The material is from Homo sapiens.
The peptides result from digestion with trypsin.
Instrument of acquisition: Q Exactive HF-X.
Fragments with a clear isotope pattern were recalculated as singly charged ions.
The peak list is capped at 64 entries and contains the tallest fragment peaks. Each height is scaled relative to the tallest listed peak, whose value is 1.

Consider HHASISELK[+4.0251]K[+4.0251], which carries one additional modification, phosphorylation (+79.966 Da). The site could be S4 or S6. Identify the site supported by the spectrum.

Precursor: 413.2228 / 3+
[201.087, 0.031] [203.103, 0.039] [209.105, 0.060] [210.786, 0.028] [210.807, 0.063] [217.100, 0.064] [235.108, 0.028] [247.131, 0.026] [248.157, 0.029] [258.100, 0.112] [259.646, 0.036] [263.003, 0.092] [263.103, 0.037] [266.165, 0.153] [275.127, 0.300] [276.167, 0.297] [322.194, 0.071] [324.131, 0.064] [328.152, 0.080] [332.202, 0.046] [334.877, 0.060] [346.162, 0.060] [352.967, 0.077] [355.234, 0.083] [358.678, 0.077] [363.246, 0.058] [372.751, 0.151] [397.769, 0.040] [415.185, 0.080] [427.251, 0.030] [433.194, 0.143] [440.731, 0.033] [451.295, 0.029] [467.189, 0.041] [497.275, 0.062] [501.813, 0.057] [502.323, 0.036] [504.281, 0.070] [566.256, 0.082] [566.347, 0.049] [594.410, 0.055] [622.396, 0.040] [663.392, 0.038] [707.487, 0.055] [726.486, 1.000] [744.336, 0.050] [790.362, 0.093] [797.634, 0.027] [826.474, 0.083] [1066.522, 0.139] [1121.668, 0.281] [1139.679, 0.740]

Modification site S6, peptide HHASIS[+79.9663]ELK[+4.0251]K[+4.0251]. The fragment evidence, b4^2+ at 217.100 and b4 at 433.194, agrees with S6 but not with S4.

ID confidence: 98%
Peaks accounted for:
217.100  b4^2+
247.131  a2
275.127  b2
328.152  b3-18
346.162  b3
397.769  y7-98^2+
415.185  b4-18
433.194  b4
501.813  y9-98^2+
594.410  y5-98
707.487  y6-98
744.336  b7-98